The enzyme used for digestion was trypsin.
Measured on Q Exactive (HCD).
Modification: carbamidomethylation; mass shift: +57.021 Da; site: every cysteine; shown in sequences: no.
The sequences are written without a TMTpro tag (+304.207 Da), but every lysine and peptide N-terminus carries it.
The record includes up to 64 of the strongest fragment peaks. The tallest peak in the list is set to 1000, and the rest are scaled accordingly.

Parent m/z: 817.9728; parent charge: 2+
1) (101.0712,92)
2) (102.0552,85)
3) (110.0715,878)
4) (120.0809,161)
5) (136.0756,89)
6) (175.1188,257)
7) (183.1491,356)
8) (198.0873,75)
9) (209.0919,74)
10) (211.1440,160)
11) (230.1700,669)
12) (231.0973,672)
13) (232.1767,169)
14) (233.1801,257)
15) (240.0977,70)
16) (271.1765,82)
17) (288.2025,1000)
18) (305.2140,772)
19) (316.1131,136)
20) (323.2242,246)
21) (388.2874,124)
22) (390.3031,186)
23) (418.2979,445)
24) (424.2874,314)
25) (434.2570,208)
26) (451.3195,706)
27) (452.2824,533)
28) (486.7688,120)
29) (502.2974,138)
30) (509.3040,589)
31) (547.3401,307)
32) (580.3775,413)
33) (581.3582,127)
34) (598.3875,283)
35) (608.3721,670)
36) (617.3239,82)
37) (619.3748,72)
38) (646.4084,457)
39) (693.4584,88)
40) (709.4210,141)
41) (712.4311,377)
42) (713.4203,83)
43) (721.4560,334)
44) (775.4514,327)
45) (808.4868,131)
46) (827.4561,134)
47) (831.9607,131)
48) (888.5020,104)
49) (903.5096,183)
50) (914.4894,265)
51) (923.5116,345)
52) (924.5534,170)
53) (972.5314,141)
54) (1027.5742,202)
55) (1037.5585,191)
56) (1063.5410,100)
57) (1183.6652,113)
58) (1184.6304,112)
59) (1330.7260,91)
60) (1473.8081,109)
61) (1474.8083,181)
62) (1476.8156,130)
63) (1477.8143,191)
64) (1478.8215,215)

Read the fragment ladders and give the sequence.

The precursor appears at m/z 817.9728 with charge 2+; its neutral mass is 1633.931 Da.

The y ions, taken from the C-terminus, build up from water plus a proton (19.018):
y1 451.3195: +432.3017 = K(+304.21)
y2 598.3875: +147.0680 = F
y3 712.4311: +114.0436 = N
y4 827.4561: +115.0250 = D
y5 914.4894: +87.0333 = S
y6 1027.5742: +113.0848 = L/I
y? 1183.6652: +156.0910 = a gap that fits R, or G + V (order open)
Subtracting the last y ion from MH+: 451.27 = F with the terminal +304.21

Beginning at a proton (1.007), read the b ions from the N-terminus:
b1 452.2824: +451.2751 = F with the terminal +304.21
b2 509.3040: +57.0216 = G
b3 608.3721: +99.0681 = V
b4 721.4560: +113.0839 = L/I
b5 808.4868: +87.0308 = S
b6 923.5116: +115.0248 = D
b7 1037.5585: +114.0469 = N
b8 1184.6304: +147.0719 = F
Last b ion to MH+ minus water: 432.30 = K(+304.21)

The matched sequence, FGVLSDNFK, has a theoretical mass of 1633.932 Da. These steps cannot tell L from I.

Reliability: 99%
Ion assignments:
immonium F 120.0809
whole tag 305.2140
a1 424.2874
y1 451.3195
b1 452.2824
b2 509.3040
a3 580.3775
y2-NH3 581.3582
y2 598.3875
b3 608.3721
a4 693.4584
y3 712.4311
b4 721.4560
b5 808.4868
y4 827.4561
y5 914.4894
b6 923.5116
y6 1027.5742
b7 1037.5585
y8 1183.6652
b8 1184.6304